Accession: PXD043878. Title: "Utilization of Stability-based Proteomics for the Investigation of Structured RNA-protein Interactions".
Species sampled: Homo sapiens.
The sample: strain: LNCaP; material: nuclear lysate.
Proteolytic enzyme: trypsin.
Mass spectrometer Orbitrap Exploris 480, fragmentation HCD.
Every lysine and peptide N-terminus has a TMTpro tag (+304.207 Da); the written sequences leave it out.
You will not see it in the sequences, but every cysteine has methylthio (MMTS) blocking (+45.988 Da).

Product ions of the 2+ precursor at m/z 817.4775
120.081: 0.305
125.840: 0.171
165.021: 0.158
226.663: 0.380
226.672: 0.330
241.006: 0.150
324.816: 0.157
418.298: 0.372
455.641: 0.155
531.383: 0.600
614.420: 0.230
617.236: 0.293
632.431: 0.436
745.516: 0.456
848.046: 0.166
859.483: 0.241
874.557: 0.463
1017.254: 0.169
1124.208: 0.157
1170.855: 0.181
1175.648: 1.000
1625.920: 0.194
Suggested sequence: IITLEEGDIILT
Confidence: 99%
PTMs: only the fixed ones
Calculated monoisotopic mass: 1632.9510 Da
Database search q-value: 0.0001
Taxon: Homo sapiens
Observed mass: 1632.940 Da
Order not fixed by the main ion series: E6-D8, I9-T12
Fragment ions: 418.30: b1+; 531.38: b2+; 614.42: b3-H2O+; 632.43: b3+; 745.52: b4+; 874.56: b5+; 1175.65: b8+